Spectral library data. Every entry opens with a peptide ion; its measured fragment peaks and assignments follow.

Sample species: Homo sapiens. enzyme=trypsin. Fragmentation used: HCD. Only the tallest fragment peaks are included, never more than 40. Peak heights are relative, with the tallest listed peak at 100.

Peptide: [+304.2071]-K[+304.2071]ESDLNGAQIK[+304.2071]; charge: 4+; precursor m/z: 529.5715
  172.071:4 (int NG)
  196.144:3
  197.128:13
  214.155:3
  230.172:7
  305.216:6 (whole tag)
  337.731:10
  369.264:11 (b1^2)
  433.785:10 (b2^2)
  450.318:5
  451.322:89 (y1)
  451.595:12
  473.306:3
  477.301:7 (b3^2)
  491.316:4
  525.809:8 (b4-18^2)
  534.313:11
  534.814:100 (b4^2)
  564.405:40 (y2)
  590.857:5
  591.356:38 (b5^2)
  599.871:6
  634.381:4
  648.377:23 (b6^2)
  662.890:4
  667.883:5 (b7-18^2)
  668.379:5 (b7-17^2)
  675.438:16 (y3-17)
  676.386:4
  676.888:56 (b7^2)
  689.897:6
  692.464:13 (y3)
  698.410:11
  703.893:5 (b8-17^2)
  712.407:20 (b8^2)
  720.920:4
  776.435:6 (b9^2)
  907.483:3
  908.484:4
  913.499:3
Match confidence: 0.99

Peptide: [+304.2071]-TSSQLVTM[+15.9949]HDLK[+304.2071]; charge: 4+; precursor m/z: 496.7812
  110.071:100 (imm H)
  175.119:24
  185.165:18
  189.638:18
  230.171:13
  253.093:36 (int HD)
  272.657:17
  281.169:17
  305.215:37 (whole tag)
  388.252:19
  406.264:64 (b1)
  408.749:100 (y4^2)
  450.268:22 (y5-64^2)
  451.321:91 (y1)
  465.302:11 (a2)
  475.284:55 (b2-18)
  482.265:20 (y5^2)
  493.295:69 (b2)
  500.791:37 (y6-64^2)
  501.176:14 (int TM[+15.9949]HD)
  532.790:43 (y6^2)
  550.325:39 (y7-64^2)
  552.332:13 (a3)
  562.315:51 (b3-18)
  564.404:76 (y2)
  579.340:18
  580.327:48 (b3)
  582.324:34 (y7^2)
  597.353:21
  606.867:15
  662.379:17
  679.433:92 (y3)
  680.387:14 (a4)
  690.375:14 (b4-18)
  708.385:100 (b4)
  713.463:20
  816.491:49 (y4)
  821.468:12 (b5)
  831.445:15
  832.445:16
Match confidence: 0.99

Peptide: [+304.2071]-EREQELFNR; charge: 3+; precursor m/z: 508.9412
  112.087:29 (imm R-17)
  115.087:13
  116.071:11
  120.081:75 (imm F)
  158.092:18 (y1-17)
  175.119:86 (y1)
  255.108:11
  272.135:28 (y2-17)
  279.098:10
  289.162:17 (y2)
  419.203:11 (y3-17)
  434.258:19 (b1)
  436.230:33 (y3)
  474.758:17
  488.755:43 (b5^2)
  531.300:14 (y4-18)
  537.767:11 (y8-17^2)
  545.296:29 (b6^2)
  546.282:20 (y8^2)
  549.313:49 (y4)
  573.332:17 (b2-17)
  604.833:10
  618.828:11 (b7^2)
  673.826:25
  675.835:26
  676.335:31
  678.355:32 (y5)
  681.840:17
  682.339:52
  682.839:85
  684.344:60
  684.846:74
  685.348:100
  698.340:10
  702.374:13 (b3-17)
  789.387:16 (y6-17)
  806.413:26 (y6)
  917.443:11 (y7-18)
  935.456:34 (y7)
  1074.528:17 (y8-17)
Match confidence: 0.99